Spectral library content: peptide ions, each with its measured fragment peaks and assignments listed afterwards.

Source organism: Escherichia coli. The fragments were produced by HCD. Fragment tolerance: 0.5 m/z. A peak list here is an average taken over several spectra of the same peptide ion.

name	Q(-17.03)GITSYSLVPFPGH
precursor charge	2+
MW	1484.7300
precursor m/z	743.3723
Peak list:
1. (201.11 | 14)
2. (213.13 | 9) (y2)
3. (229.13 | 8)
4. (245.15 | 10)
5. (254.16 | 13) (a3)
6. (282.21 | 12) (b3)
7. (284.20 | 10)
8. (299.22 | 9)
9. (300.14 | 7)
10. (310.20 | 100) (y3)
11. (311.16 | 10)
12. (325.20 | 8)
13. (339.17 | 7)
14. (344.19 | 8)
15. (345.18 | 13)
16. (356.30 | 8)
17. (365.25 | 9) (b4-H2O)
18. (366.22 | 9)
19. (367.23 | 9)
20. (371.24 | 10)
21. (379.19 | 8)
22. (380.52 | 7)
23. (383.23 | 25) (b4)
24. (384.20 | 8) (b4 isotope)
25. (385.25 | 9)
26. (389.21 | 7)
27. (401.16 | 7)
28. (417.24 | 8)
29. (428.29 | 9)
30. (429.38 | 10)
31. (434.22 | 41)
32. (452.28 | 28) (b5-H2O)
33. (457.22 | 11) (y4)
34. (460.29 | 7)
35. (470.25 | 9) (b5)
36. (480.34 | 7)
37. (496.24 | 13)
38. (497.28 | 9)
39. (499.48 | 7)
40. (501.48 | 9)
41. (514.27 | 7)
42. (554.28 | 45) (y5)
43. (555.34 | 10) (y5 isotope)
44. (573.33 | 8)
45. (598.36 | 7)
46. (615.40 | 17)
47. (630.54 | 8)
48. (651.37 | 7)
49. (652.45 | 9)
50. (653.36 | 10) (y6)
51. (654.42 | 8)
52. (663.52 | 7)
53. (698.38 | 9)
54. (702.45 | 14)
55. (715.57 | 7)
56. (720.29 | 10) (b7)
57. (725.33 | 10)
58. (726.33 | 9)
59. (734.44 | 7) (precursor-H2O++)
60. (835.54 | 9)
61. (853.48 | 9) (y8)
62. (1015.49 | 9)
63. (1016.54 | 9) (y9)
64. (1049.48 | 7)
P(correct): 99%

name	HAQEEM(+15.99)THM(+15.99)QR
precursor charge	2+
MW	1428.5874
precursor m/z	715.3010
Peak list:
1. (319.15 | 7) (b3-H2O)
2. (337.18 | 3) (b3)
3. (450.30 | 2) (y3)
4. (466.22 | 3) (b4)
5. (523.32 | 2)
6. (570.57 | 3)
7. (579.31 | 2)
8. (587.32 | 3) (y4)
9. (595.26 | 3) (b5)
10. (602.56 | 3)
11. (611.27 | 2)
12. (614.87 | 7)
13. (637.97 | 1)
14. (640.49 | 3)
15. (642.45 | 5)
16. (646.81 | 6) (y10++)
17. (674.46 | 17)
18. (683.39 | 100)
19. (684.97 | 2)
20. (688.31 | 2) (y5)
21. (706.44 | 12) (precursor-H2O++)
22. (771.31 | 3)
23. (836.40 | 2)
24. (900.40 | 4)
25. (952.40 | 2) (a8)
26. (964.45 | 3) (y7)
27. (965.47 | 4)
28. (1029.46 | 7)
29. (1075.48 | 2) (y8-H2O)
30. (1076.51 | 2)
31. (1093.47 | 14) (y8)
32. (1094.47 | 2) (y8 isotope)
33. (1139.50 | 2)
34. (1140.46 | 2)
35. (1157.50 | 16)
36. (1158.56 | 3)
37. (1164.53 | 4)
38. (1191.54 | 1)
39. (1203.50 | 1) (y9-H2O)
40. (1204.49 | 1) (y9-NH3)
41. (1221.51 | 10) (y9)
42. (1222.50 | 2) (y9 isotope)
43. (1228.53 | 7)
44. (1229.55 | 1)
45. (1292.55 | 4) (y10)
P(correct): 99%

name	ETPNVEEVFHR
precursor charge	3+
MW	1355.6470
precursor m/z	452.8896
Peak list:
1. (169.09 | 8)
2. (311.18 | 28)
3. (312.16 | 54) (y2)
4. (442.18 | 15) (b4)
5. (459.23 | 98) (y3)
6. (558.36 | 47) (y4)
7. (563.89 | 17) (y9++)
8. (679.44 | 15)
9. (687.38 | 66) (y5)
10. (798.38 | 18) (y6-H2O)
11. (816.38 | 100) (y6)
12. (817.43 | 31) (y6 isotope)
13. (915.47 | 52) (y7)
14. (1029.53 | 41) (y8)
15. (1030.52 | 15) (y8 isotope)
16. (1040.49 | 11)
P(correct): 99%